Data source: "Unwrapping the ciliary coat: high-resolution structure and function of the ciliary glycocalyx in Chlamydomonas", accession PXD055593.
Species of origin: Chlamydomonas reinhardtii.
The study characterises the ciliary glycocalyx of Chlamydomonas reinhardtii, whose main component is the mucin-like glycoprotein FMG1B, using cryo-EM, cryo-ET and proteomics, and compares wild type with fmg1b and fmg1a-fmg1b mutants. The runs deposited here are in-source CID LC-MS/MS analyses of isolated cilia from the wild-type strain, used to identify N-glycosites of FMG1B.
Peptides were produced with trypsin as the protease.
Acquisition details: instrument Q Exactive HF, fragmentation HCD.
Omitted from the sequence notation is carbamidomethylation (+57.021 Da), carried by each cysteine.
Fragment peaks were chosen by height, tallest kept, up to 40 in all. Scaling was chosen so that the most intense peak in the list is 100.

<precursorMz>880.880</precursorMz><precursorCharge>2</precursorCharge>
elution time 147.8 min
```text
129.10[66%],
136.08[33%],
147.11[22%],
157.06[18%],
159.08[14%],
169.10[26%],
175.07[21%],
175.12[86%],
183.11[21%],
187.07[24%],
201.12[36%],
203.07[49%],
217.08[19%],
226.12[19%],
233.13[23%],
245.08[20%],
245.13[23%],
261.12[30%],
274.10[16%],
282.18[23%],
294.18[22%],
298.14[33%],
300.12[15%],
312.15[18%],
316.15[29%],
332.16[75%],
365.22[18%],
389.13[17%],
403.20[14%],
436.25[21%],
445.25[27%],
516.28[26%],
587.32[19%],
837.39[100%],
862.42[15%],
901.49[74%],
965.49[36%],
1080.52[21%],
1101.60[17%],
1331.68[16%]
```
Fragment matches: y1+ +R at 175.12, y7+ at 837.39, y8+ +K at 965.49, y9+ +D at 1080.52, b2+ +SD at 203.07, b3+ +A at 274.10, b4+ +D at 389.13, a2+ at 175.07, immonium Y at 136.08
Putative peptide: SDADEYDKPFMTGER, 0.99
PTMs: none
Elemental formula: C74H109N19O29S
Intensity explained: 32%
Bonds covered: 7 of 14
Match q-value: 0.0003
Neutral mass: 1759.745 Da
Residues whose order the peaks leave open: S1-D2, E5-Y6, P9-E14